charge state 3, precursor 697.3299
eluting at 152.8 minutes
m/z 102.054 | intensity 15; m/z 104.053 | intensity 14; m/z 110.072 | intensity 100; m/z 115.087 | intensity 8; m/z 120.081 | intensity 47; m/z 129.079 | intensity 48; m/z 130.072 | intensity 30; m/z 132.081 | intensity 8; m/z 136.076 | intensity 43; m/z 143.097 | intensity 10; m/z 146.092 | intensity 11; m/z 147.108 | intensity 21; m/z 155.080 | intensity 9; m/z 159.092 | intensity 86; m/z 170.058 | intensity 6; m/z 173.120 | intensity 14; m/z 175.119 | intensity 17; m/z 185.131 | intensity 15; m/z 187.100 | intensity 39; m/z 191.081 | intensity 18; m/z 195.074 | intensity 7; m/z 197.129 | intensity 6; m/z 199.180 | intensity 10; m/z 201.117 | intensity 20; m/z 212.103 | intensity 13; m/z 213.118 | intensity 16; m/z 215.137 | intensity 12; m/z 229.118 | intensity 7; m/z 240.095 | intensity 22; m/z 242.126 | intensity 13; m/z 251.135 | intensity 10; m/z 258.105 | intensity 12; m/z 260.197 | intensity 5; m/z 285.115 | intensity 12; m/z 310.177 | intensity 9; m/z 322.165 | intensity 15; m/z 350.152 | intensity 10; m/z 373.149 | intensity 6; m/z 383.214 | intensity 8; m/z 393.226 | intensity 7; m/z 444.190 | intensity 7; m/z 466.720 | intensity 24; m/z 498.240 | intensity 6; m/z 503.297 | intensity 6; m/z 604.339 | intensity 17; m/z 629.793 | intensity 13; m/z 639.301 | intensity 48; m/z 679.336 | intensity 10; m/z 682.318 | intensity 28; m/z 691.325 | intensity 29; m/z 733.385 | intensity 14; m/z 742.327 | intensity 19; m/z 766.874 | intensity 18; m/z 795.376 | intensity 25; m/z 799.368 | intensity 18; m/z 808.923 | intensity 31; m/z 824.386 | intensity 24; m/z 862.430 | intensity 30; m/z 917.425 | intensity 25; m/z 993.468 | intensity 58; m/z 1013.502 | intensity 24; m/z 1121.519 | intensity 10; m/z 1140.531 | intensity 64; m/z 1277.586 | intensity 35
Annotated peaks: E immonium 102.05, M immonium 104.05, H immonium 110.07, F immonium 120.08, W immonium 159.09, y1 175.12, TL-H2O internal 197.13, TL internal 215.14, b2-NH3 240.10, WDA internal 373.15, AAIH internal 393.23, WDAA internal 444.19, b8-H2O++ 466.72, y4 503.30, y5 604.34, y10++ 639.30, precursor-H2O+++ 691.33, y6 733.39, y13++ 766.87, b7-H2O 795.38, y14++ 824.39, y7 862.43, y15++ 917.43, y8 993.47, y9 1140.53, y10 1277.59
Assignment: QQWDAAIHFMEETLQSR
Probability: 99%
Modifications: none
Chemical formula: C91H136N26O29S
Error: -0.4 ppm
Share of listed intensity explained: 56%
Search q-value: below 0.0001
Protein match: Dynamin-like GTPase OPA1, mitochondrial (OPA1, Q5F499)
Location: 756-772
Organism: Gallus gallus
Precursor neutral mass: 2088.968 Da
Order not fixed by the main ion series: A5-I7, L14-S16

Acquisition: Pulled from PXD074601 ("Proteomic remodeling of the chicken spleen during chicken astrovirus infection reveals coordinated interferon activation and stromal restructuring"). The biological source of the sample is Gallus gallus. The sample: strain: specific-pathogen-free White Leghorn; material: spleen; time: 4 days post-infection. Digest: trypsin. The mass spectrometer was Q Exactive.